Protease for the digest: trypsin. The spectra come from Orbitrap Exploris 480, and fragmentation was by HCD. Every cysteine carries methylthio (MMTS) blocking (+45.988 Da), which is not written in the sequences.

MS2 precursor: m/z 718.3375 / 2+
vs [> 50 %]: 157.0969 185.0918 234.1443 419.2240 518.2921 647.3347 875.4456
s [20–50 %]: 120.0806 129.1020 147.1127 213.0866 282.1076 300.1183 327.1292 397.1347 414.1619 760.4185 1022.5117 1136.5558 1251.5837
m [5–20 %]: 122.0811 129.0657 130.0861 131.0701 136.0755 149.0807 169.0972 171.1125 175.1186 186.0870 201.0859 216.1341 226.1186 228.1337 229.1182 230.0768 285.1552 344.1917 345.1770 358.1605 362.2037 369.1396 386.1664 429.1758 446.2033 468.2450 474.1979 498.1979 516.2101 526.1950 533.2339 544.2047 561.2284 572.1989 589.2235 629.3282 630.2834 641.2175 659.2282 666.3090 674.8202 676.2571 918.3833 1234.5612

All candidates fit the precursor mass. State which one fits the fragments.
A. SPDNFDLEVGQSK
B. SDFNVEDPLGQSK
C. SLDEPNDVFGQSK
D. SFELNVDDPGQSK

SPDNFDLEVGQSK, labeled A. b and y ion matches: 18 for A, 5 for B, 5 for C and 5 for D.

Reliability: 0.99
Annotated peaks: y1+ 147.1127, y2+ 234.1443, y3+ 362.2037, y4+ 419.2240, y5+ 518.2921, y6+ 647.3347, y7+ 760.4185, y8+ 875.4456, y9+ 1022.5117, y10+ 1136.5558, y11+ 1251.5837, y12++ 674.8202, b2+ 185.0918, b3+ 300.1183, b4+ 414.1619, b5+ 561.2284, b6+ 676.2571, b8+ 918.3833, y1-H2O+ 129.1020, y1-NH3+ 130.0861, y2-H2O+ 216.1341, y3-H2O+ 344.1917, y3-NH3+ 345.1770, y6-H2O+ 629.3282, y11-NH3+ 1234.5612, y12-NH3++ 666.3090, b3-H2O+ 282.1076, b4-NH3+ 397.1347, b5-NH3+ 544.2047, b6-NH3+ 659.2282, a2+ 157.0969, a4+ 386.1664, a5+ 533.2339, GQ internal 186.0870, PD internal 213.0866, DL internal 229.1182, DN internal 230.0768, VGQ internal 285.1552, PDN internal 327.1292, DLE internal 358.1605, PDNF internal 474.1979, PDNFD internal 589.2235, F immonium 120.0806